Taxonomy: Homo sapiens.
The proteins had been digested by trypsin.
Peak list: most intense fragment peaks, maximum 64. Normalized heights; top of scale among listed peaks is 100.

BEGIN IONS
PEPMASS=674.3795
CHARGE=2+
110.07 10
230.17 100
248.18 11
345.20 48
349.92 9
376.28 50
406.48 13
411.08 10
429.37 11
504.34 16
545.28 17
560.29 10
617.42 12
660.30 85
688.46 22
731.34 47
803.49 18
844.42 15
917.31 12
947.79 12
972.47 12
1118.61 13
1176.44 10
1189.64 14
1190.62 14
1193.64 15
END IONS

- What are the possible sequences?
  (tmt)-DAEDALQK(tmt) (near certain, 99%)

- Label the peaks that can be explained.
  230.17 -> tag ion, 345.20 -> b(1), 376.28 -> y(1), 504.34 -> y(2), 545.28 -> b(3), 617.42 -> y(3), 660.30 -> b(4), 688.46 -> y(4), 731.34 -> b(5), 803.49 -> y(5), 844.42 -> b(6), 972.47 -> b(7)

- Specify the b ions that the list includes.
  b1, b3, b4, b5, b6 and b7.

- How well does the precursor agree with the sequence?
  The error is -0.2 ppm relative to the theoretical m/z of 674.3796.